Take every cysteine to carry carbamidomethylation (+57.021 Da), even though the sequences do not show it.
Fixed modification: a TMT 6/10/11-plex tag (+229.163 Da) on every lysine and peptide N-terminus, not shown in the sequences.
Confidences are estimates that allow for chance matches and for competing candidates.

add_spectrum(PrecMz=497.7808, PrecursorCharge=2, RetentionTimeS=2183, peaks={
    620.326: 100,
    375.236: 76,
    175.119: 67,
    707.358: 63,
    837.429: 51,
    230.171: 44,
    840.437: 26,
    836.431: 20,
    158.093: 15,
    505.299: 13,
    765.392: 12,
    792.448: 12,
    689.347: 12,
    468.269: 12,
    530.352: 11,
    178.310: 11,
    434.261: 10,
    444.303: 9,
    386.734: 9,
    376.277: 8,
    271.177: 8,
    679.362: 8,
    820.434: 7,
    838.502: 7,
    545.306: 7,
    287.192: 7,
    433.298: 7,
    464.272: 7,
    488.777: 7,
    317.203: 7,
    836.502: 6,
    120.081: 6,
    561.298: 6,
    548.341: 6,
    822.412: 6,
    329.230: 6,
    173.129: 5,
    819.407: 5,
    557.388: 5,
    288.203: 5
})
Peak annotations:
- y1, 175.119
- y2, 288.203
- y3, 375.236
- y5, 561.298
- b1, 287.192
- b2, 434.261
- b3, 505.299
- b4, 620.326
- b5, 707.358
- y1-NH3, 158.093
- y2-NH3, 271.177
- b5-H2O, 689.347
- a5, 679.362
- precursor-H2O^2, 488.777
- imm(F), 120.081
- whole tag, 230.171
Suggested sequence: GFADSIR
Probability correct: 99%
Modified residues: only the fixed ones
Calculated monoisotopic mass: 993.5446 Da
Matched intensity: 63%
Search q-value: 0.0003
Measured neutral mass: 993.547 Da
Order not shown by the fragments: none

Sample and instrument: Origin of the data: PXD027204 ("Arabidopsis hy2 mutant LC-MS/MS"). organism=Arabidopsis thaliana. Sample details: strain: Col-4; material: seedlings; genotype: wild type; medium: half-strength Murashige and Skoog, 1% sucrose, agar; fraction: 5. Digestion was done with trypsin. Acquired on Orbitrap Fusion Lumos with HCD.